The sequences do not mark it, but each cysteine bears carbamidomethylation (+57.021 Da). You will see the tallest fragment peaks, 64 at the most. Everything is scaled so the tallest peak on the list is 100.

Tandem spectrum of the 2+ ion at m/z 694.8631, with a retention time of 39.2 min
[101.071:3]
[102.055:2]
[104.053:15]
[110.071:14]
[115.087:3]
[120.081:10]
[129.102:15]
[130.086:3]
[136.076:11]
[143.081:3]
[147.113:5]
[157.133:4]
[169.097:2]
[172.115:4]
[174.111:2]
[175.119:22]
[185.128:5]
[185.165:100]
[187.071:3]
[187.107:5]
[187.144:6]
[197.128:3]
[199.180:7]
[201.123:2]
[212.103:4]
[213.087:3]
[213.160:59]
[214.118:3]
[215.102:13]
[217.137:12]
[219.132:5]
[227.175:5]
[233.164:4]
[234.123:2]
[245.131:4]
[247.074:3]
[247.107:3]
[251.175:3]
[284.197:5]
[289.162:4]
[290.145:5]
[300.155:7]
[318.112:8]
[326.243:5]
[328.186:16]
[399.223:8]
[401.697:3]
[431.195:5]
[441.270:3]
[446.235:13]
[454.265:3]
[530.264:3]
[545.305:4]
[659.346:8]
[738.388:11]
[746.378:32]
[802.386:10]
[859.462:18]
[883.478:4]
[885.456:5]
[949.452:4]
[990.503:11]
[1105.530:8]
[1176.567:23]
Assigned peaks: imm(M) 104.053 | int IA-CO 157.133 | y1 175.119 | int IA 185.128 | a2 185.165 | int AD 187.071 | int VD-CO 187.107 | int LS 201.123 | b2 213.160 | int NV 214.118 | int VD 215.102 | int ML-CO 217.137 | int ML 245.131 | int DM 247.074 | b3 284.197 | y2 290.145 | int IAD 300.155 | int ADM 318.112 | b4 399.223 | int IADM 431.195 | y4 446.235 | b5 530.264 | y5 545.305 | y6 659.346 | y7 746.378 | y8 859.462 | y9 990.503 | y10 1105.530 | y11 1176.567
Sequence: VIADMLSNVGVDR
Confidence in the match: 99%
Modifications: none | Elemental formula: C58H101N17O20S | Precursor mass error: -0.9 ppm | Explained intensity: 69% | Protein match: Ribose-phosphate pyrophosphokinase (prs, B6EHH1) | Position in protein: 129-141 | Taxon: Aliivibrio salmonicida | Stretches of unproven order: V1-I2, G10-V11

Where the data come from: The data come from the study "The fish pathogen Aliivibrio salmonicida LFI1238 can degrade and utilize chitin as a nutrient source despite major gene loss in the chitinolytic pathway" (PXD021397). Material from Aliivibrio salmonicida LFI1238 was analysed. Proteins were proteolysed with trypsin. Spectra were acquired by HCD fragmentation; the instrument was Q Exactive.